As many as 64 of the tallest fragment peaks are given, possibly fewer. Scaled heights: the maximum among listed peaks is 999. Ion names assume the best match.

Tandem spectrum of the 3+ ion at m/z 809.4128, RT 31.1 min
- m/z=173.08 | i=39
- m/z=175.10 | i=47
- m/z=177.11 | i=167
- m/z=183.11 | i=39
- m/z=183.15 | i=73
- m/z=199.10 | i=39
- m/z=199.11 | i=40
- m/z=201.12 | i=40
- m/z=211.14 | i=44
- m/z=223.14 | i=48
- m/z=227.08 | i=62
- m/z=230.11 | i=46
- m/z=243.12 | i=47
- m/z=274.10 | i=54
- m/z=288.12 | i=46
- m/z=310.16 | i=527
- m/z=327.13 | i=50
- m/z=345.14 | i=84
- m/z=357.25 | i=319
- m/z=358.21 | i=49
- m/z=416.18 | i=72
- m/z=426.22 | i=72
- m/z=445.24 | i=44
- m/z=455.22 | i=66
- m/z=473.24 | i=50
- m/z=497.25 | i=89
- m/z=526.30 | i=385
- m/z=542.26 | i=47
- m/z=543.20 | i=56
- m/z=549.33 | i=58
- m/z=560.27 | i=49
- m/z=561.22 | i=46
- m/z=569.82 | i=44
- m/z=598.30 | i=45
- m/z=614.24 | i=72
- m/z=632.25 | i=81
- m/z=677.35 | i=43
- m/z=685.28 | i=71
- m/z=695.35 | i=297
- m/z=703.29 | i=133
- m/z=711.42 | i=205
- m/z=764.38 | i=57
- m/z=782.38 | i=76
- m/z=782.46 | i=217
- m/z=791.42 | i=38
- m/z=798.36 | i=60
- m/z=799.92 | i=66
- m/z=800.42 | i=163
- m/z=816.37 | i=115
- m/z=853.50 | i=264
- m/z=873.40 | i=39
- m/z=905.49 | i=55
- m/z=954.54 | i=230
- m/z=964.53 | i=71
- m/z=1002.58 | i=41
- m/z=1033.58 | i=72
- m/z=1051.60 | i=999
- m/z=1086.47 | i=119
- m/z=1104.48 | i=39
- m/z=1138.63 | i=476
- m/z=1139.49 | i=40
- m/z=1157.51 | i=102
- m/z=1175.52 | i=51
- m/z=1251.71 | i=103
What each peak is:
- 357.25: y3 +PIK
- 711.42: y4 +K(+226.08)
- 782.46: y5 +A
- 853.50: y6 +A
- 954.54: y7 +T
- 1051.60: y8 +P
- 526.30: y8++
- 1138.63: y9 +S
- 569.82: y9++
- 1251.71: y10 +L
- 230.11: b3 +AAS
- 345.14: b4 +D
- 416.18: b5 +A
- 632.25: b7 +SE
- 703.29: b8 +A
- 816.37: b9 +L
- 873.40: b10 +G
- 1104.48: b13 +SGS
- 1175.52: b14 +A
- 1033.58: y8-H2O
- 327.13: b4-H2O
- 614.24: b7-H2O
- 685.28: b8-H2O
- 798.36: b9-H2O
- 1086.47: b13-H2O
- 1157.51: b14-H2O
- 183.11: int(LS-H2O)
- 183.15: int(PI-CO)
- 199.11: int(PT)
- 201.12: int(LS)
- 211.14: int(PI)
- 274.10: int(ASD)
- 288.12: int(ASE)
- 426.22: int(AK(+226.08))
- 497.25: int(AAK(+226.08))
- 598.30: int(TAAK(+226.08))
- 695.35: int(PTAAK(+226.08))
Call: AASDASEALGSGSALSPTAAK(+226.08)PIK [fairly high]
Chemical formula: C103H172N28O37S; Calculated mass: 2425.2159 Da; Explained intensity: 72%; Precursor neutral mass: 2425.217 Da

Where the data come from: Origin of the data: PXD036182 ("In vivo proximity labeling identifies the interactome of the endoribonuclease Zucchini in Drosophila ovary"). The material is from Drosophila melanogaster. The sample: material: ovary; genotype: transgenic Zucchini-TurboID; treatment: bait: Zucchini-TurboID; extract: streptavidin-enriched biotinylated peptides. The proteins were cleaved with trypsin. Peptides were fragmented with HCD and the spectra were recorded on Orbitrap Eclipse.